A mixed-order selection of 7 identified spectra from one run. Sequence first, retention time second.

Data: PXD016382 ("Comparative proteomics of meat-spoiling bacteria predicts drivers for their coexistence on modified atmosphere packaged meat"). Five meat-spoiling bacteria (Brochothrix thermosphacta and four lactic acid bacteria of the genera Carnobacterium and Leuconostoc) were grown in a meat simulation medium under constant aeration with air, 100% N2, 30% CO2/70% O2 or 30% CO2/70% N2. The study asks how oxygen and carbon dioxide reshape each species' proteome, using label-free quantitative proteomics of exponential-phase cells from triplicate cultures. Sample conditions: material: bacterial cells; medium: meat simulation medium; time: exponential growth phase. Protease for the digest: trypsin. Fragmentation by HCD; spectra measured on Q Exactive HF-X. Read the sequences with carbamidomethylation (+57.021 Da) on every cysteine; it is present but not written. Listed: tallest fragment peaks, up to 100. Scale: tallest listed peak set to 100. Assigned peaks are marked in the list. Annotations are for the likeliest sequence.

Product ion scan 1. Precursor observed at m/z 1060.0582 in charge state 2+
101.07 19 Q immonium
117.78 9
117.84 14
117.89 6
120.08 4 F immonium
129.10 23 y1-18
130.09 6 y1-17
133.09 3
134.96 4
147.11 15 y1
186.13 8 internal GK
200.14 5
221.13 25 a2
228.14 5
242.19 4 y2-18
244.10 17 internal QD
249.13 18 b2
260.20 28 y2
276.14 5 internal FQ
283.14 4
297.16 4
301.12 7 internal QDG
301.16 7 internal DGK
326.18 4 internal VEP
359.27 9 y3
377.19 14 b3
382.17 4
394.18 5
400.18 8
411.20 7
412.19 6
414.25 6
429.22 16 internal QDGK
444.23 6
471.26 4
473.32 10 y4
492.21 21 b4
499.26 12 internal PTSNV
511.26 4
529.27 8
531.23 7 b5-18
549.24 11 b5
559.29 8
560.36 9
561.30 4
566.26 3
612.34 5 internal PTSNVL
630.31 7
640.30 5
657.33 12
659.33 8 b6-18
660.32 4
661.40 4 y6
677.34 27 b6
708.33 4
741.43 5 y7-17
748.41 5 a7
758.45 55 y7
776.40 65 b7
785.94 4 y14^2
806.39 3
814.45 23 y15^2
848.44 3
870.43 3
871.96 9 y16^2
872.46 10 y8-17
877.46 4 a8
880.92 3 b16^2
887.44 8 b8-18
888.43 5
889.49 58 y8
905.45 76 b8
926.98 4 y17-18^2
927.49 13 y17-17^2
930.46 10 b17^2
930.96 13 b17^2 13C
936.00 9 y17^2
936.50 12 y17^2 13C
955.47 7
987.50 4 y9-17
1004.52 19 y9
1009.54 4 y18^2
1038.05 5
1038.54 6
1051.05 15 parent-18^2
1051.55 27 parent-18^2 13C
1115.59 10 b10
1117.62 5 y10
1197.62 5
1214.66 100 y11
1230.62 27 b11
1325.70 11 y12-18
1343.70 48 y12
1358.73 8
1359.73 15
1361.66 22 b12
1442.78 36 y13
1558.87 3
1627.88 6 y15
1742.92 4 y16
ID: TFQDGKVEPIDMPTSNVLK - 0.99
Recorded at 49.1 min

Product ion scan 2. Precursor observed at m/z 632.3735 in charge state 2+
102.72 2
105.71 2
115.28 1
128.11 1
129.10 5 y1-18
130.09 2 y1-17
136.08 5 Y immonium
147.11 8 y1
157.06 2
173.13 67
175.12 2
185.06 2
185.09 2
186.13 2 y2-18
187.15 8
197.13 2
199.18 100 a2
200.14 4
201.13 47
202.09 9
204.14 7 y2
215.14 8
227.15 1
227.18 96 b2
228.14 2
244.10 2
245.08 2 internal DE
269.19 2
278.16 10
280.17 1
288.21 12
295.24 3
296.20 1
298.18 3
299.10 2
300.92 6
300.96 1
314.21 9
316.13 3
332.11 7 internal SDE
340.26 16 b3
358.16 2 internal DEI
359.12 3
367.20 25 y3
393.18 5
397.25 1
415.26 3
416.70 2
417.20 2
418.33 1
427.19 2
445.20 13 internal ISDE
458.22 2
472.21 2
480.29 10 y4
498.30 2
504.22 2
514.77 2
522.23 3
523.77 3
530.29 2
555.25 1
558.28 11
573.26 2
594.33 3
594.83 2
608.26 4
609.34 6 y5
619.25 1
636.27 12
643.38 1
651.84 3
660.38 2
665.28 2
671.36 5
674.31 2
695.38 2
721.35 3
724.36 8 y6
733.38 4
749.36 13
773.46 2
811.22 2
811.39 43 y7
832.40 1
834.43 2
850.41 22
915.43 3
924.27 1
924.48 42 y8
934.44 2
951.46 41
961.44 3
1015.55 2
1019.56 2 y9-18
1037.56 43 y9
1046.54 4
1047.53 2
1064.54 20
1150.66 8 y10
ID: ILIISDEIYGK - 0.99
Apparently also in the isolation window: SLLTTLNEDMK, 2+, precursor 632.84. Ions: b2 201.13; y2 278.16; b3 314.21; y3 393.18; b4 415.26; y4 522.23; y5 636.27; y6 749.36; y7 850.41; y8 951.46; y9 1064.54
Recorded at 52.7 min

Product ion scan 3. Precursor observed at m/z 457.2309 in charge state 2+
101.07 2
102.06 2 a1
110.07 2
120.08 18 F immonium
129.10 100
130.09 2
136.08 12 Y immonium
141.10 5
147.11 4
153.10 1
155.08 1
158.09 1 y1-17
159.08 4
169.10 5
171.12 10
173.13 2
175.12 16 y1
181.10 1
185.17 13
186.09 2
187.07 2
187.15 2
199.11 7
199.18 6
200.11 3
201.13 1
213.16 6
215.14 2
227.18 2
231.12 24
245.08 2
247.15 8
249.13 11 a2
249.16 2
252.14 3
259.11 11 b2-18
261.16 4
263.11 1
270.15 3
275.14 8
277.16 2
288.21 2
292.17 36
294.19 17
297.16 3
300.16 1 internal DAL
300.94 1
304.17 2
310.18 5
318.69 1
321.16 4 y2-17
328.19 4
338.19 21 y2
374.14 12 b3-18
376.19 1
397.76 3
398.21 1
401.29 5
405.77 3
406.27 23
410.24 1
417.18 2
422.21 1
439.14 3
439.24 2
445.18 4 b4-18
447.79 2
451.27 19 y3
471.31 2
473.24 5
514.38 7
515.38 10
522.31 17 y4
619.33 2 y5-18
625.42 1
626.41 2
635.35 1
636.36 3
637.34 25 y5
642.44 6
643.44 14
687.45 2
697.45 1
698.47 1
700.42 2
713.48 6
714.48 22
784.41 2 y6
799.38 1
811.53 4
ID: EFDALYR - 0.99
Apparently also in the isolation window: TPAQIILR, 2+, precursor 456.29. Ions: b2 199.11; b3 270.15; y2 288.21; b4 398.21; y3 401.29; y4 514.38; y5 642.44; y6 713.48
Recorded at 41.5 min

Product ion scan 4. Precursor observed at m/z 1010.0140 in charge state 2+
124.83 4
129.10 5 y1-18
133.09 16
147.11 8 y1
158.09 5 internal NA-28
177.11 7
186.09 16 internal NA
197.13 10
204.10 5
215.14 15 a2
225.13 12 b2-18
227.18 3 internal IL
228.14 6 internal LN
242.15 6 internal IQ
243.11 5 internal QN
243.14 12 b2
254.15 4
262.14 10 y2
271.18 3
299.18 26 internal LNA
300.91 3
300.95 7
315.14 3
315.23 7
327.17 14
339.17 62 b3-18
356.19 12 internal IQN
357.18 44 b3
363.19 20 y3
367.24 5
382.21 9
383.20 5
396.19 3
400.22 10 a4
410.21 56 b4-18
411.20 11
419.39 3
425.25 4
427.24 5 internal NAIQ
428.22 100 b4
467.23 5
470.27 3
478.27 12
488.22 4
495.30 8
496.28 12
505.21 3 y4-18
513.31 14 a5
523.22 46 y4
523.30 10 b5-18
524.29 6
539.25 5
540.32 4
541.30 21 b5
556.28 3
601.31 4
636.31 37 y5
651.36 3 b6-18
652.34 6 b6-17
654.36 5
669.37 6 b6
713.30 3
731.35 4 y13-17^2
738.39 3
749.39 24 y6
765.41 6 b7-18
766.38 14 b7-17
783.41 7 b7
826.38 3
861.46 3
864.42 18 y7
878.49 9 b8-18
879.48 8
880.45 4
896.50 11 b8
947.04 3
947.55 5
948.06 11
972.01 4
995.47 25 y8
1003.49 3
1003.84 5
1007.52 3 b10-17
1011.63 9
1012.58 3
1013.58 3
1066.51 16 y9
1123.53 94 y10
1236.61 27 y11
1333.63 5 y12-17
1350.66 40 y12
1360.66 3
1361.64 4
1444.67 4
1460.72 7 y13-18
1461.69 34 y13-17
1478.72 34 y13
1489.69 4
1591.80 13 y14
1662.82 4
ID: ELNAIQNLGAMDILCTDK - 0.99
Recorded at 59.7 min

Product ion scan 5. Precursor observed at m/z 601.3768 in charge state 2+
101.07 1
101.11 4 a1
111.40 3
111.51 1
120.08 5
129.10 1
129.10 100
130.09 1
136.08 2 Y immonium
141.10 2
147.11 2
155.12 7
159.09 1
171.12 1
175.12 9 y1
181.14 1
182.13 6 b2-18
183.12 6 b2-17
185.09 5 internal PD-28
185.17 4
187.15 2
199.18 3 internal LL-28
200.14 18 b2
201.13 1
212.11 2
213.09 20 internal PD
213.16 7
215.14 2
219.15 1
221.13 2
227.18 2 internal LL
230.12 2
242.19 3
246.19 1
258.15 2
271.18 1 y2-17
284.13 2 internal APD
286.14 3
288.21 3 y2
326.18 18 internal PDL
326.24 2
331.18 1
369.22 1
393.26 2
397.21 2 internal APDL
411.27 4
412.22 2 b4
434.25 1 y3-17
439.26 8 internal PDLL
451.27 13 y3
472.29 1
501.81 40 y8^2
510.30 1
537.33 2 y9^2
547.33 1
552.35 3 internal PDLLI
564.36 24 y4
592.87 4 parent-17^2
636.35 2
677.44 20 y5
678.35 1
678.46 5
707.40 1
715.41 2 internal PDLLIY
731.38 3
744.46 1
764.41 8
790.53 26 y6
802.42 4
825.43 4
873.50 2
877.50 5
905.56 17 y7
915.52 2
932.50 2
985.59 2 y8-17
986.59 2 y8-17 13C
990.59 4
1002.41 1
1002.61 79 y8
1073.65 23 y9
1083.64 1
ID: KAPDLLIYLR - 0.99
Apparently also in the isolation window: IVILGAGYAGLR, 2+, precursor 601.87. Ions: b2 213.16; y6 636.35; y7 707.40; y8 764.41; y9 877.50; y10 990.59
Recorded at 53.4 min

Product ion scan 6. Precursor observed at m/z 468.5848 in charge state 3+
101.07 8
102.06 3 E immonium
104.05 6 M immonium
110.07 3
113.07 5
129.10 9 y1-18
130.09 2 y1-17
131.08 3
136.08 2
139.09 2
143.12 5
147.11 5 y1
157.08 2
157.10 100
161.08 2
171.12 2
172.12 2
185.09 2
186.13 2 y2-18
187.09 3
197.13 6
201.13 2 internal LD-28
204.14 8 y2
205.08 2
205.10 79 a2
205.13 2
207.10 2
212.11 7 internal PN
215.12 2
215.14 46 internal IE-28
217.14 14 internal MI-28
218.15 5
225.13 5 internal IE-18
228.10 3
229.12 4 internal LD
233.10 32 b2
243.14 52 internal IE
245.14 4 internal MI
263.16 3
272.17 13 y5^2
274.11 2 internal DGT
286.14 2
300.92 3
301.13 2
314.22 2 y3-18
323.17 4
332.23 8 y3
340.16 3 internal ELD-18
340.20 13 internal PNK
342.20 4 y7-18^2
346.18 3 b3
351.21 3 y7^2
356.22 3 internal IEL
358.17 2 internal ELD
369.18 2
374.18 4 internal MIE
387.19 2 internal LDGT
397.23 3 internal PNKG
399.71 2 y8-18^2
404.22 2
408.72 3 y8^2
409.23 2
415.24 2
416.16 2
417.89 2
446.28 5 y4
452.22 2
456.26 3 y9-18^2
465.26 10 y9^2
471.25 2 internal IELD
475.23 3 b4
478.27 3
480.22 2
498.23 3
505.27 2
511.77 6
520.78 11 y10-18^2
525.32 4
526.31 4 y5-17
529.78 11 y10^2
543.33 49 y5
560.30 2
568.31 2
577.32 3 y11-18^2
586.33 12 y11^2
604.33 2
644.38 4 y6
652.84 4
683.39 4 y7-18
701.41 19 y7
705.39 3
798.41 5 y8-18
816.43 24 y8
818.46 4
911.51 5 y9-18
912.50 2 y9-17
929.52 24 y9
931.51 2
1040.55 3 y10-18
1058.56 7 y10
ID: TMIELDGTPNKGK - 0.99
Apparently also in the isolation window: VADYHLTVTGEAK, 3+, precursor 468.58. Ions: b2 171.12; y2 218.15; b3 286.14; y4 404.22; y5 505.27; y7 705.39
Recorded at 36.1 min

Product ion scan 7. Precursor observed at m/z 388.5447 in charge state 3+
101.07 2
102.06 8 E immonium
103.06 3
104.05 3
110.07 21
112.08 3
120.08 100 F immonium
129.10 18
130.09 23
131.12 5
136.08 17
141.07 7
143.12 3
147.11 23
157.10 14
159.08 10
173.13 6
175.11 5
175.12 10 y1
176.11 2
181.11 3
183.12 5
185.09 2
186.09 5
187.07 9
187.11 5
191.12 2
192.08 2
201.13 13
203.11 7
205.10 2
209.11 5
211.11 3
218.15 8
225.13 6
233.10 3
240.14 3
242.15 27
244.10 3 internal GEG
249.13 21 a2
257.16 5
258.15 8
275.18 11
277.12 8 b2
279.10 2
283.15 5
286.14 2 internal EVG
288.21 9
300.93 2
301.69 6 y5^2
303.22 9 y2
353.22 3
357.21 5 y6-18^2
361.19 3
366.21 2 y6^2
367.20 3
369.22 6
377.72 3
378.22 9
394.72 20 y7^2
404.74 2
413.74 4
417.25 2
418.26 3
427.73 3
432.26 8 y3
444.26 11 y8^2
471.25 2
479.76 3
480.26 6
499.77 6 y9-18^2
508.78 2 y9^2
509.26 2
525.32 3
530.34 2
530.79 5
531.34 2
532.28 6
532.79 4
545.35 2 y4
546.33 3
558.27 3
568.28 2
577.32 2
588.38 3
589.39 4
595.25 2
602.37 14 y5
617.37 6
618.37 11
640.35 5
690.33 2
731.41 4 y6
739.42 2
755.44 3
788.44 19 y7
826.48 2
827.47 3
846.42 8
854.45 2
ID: FEVGEGIEKR - 0.99
Apparently also in the isolation window: FYDVDHGAIK, 3+, precursor 388.87. Ions: y1 147.11; y5 525.32; y6 640.35; y7 739.42; y8 854.45
Recorded at 35.4 min